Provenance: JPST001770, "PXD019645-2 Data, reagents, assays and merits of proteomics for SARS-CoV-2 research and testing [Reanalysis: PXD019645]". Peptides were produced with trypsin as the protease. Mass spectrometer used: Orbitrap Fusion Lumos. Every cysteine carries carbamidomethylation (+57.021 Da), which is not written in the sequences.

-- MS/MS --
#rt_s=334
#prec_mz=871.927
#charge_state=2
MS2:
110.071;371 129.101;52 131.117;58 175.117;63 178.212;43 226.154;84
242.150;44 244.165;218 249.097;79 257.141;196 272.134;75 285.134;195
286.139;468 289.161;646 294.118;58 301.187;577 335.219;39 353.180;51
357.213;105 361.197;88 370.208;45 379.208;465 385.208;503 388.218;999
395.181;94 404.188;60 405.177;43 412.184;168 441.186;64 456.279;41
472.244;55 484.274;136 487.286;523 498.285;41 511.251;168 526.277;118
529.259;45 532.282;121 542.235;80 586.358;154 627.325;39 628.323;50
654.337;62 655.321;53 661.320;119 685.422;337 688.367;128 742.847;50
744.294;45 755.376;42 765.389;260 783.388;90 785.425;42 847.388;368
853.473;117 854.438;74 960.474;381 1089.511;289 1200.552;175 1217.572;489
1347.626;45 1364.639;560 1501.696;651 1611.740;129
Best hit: LQHFQELGEEKDNR
Chance of being right: 0.99
Elemental formula: C74H115N23O26
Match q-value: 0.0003
Labelled peaks:
- 1501.70: y12
- 289.16: y2
- 1364.64: y11
- 1217.57: y10
- 379.21: b3
- 960.47: y8
- 110.07: Imm-H
- 847.39: y7
- 1089.51: y9
- 257.14: internal-HF-CO
- 285.13: internal-HF
- 1200.55: y10-NH3
- 1611.74: y13-H2O
- 532.28: y4
- 661.32: y5
- 526.28: b4
- 361.20: b3-H2O
- 542.24: internal-HFQE
- 272.13: y2-NH3
- 175.12: y1
- 654.34: b5
- 404.19: y3
- 742.85: y12-NH3²⁺
- 1347.63: y11-NH3
- 242.15: b2
- 405.18: internal-FQE